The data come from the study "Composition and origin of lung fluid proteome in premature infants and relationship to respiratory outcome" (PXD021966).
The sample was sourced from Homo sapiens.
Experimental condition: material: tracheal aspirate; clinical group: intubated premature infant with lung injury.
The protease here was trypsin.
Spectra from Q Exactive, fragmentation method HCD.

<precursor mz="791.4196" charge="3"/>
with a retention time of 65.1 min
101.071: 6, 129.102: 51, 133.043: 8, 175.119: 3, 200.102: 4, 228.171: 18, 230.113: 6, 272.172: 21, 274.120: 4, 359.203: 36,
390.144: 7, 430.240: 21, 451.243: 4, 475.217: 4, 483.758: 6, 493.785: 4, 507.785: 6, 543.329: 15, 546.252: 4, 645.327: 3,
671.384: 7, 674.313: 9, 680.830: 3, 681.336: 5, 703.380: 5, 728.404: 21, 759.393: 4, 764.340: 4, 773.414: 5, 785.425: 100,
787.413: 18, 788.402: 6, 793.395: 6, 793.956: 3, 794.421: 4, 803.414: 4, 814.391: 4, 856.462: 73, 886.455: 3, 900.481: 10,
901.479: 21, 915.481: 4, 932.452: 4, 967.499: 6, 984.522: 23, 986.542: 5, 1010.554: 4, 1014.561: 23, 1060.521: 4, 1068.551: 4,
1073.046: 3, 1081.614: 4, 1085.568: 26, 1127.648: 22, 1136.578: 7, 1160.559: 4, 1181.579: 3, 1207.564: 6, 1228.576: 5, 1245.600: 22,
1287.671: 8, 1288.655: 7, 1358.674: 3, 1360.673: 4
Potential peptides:
1. VKPFTEAQLLC(cam)TQAGGQLASPR, 0.99
Modifications: carbamidomethylation on C11
Formula: C103H170N30O32S
Monoisotopic mass: 2371.2318 Da
Precursor mass error: +2.2 ppm
Share of listed intensity explained: 75%
Bond coverage: 16 of 21
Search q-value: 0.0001
Neutral mass: 2371.237 Da
Residues whose order the peaks leave open: V1-K2, P3-A7
What each peak is: [(101.071, "immonium Q"), (133.043, "immonium C(cam)"), (175.119, "y1"), (200.102, "int(AQ)"), (228.171, "b2"), (230.113, "int(TQ)"), (272.172, "y2"), (274.120, "int(LC(cam))"), (359.203, "y3"), (390.144, "int(C(cam)TQ)"), (430.240, "y4"), (451.243, "b8++"), (475.217, "int(PFTE)"), (483.758, "y10-H2O++"), (507.785, "b9++"), (543.329, "y5"), (546.252, "int(PFTEA)"), (671.384, "y6"), (674.313, "int(PFTEAQ)"), (728.404, "y7"), (773.414, "b7"), (785.425, "y8"), (794.421, "b14++"), (856.462, "y9"), (901.479, "b8"), (967.499, "y10-NH3"), (984.522, "y10"), (1014.561, "b9"), (1068.551, "y11-NH3"), (1073.046, "y20++"), (1085.568, "y11"), (1127.648, "b10"), (1228.576, "y12-NH3"), (1245.600, "y12"), (1287.671, "b11"), (1358.674, "y13")]